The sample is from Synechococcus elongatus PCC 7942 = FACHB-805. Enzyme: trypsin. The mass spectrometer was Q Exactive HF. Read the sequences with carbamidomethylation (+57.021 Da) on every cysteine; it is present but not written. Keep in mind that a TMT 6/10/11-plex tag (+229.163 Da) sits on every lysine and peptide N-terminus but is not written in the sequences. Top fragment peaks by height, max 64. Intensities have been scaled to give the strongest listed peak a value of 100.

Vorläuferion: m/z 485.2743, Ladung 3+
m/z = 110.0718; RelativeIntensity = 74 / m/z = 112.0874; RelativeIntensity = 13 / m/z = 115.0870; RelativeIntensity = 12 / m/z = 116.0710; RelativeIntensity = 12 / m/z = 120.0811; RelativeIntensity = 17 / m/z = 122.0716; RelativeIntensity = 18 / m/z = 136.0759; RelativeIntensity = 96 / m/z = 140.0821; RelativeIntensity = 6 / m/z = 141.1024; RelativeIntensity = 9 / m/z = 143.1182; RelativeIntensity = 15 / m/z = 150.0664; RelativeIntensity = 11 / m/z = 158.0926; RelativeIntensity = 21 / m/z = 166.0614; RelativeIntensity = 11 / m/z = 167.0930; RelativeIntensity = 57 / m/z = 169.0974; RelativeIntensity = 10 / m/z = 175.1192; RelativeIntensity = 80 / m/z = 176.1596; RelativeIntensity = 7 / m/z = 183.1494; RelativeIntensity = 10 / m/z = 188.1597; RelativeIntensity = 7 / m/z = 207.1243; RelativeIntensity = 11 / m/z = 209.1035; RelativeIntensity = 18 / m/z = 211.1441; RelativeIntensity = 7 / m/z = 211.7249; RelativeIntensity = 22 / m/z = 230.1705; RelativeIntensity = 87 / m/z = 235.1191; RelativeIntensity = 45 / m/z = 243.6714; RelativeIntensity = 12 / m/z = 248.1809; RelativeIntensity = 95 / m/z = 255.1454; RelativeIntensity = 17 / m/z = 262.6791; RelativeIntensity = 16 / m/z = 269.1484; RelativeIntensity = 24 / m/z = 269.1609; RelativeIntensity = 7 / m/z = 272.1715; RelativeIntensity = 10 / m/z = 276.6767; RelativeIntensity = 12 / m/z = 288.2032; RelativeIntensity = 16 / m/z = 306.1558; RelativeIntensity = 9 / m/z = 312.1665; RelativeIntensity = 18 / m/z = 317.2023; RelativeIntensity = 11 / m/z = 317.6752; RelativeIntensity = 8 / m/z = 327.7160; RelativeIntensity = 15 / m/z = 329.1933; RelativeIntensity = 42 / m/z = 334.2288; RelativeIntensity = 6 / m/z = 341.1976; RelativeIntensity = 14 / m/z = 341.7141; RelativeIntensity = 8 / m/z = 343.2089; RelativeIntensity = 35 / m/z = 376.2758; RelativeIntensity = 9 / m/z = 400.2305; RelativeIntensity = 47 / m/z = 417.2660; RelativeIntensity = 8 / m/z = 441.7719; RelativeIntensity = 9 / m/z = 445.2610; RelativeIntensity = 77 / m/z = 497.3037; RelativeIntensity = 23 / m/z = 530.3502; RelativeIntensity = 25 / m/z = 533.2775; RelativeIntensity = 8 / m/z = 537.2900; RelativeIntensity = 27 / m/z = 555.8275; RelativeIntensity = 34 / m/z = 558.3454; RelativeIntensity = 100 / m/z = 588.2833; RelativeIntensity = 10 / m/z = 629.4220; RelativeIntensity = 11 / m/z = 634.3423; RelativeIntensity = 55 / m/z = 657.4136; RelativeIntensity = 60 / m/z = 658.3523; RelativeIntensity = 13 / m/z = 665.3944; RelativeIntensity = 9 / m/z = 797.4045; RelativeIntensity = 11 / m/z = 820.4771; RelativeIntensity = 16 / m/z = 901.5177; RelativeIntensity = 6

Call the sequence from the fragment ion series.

The uncharged mass of the precursor at m/z 485.2743 (3+) is 1452.801 Da.

y series read C-terminus first; origin at water plus a proton (19.018):
y1 175.1192: +156.1014 = R
y3 329.1933: +154.0741 = a gap that could be G + P
y4 400.2305: +71.0372 = A
y5 537.2900: +137.0595 = H
y6 634.3423: +97.0523 = P
y7 797.4045: +163.0622 = Y
Beyond the last y ion, up to the whole peptide (MH+): 656.40 = an open gap

b ladder, read from the N-terminal end, beginning with a proton (1.007):
b1 317.2023: +316.1950 = S with the terminal +229.16
b2 445.2610: +128.0587 = Q
b3 558.3454: +113.0844 = L/I
b4 657.4136: +99.0682 = V
b5 820.4771: +163.0635 = Y

That gives SQLVYPHA<154.0741>R; these steps do not settle the rest. Each L may be isoleucine.

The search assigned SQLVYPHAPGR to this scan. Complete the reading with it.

- PG: calculated 154.074, observed 154.0741
Its calculated mass is 1452.804 Da, and the precursor gives 1452.801.

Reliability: 98%
Interpreted peaks: imm H at 110.0718; imm R-17 at 112.0874; imm Y at 136.0759; int. AP-28 at 141.1024; y1-17 at 158.0926; int. AP at 169.0974; y1 at 175.1192; int. PH-28 at 207.1243; int. HA at 209.1035; tag ion at 230.1705; int. PH at 235.1191; y5(2+) at 269.1484; int. PHA at 306.1558; y3-17 at 312.1665; b1 at 317.2023; y6(2+) at 317.6752; y3 at 329.1933; y4 at 400.2305; a2 at 417.2660; b2 at 445.2610; a3 at 530.3502; y5 at 537.2900; b3 at 558.3454; a4 at 629.4220; y6 at 634.3423; b4 at 657.4136; y7 at 797.4045; b5 at 820.4771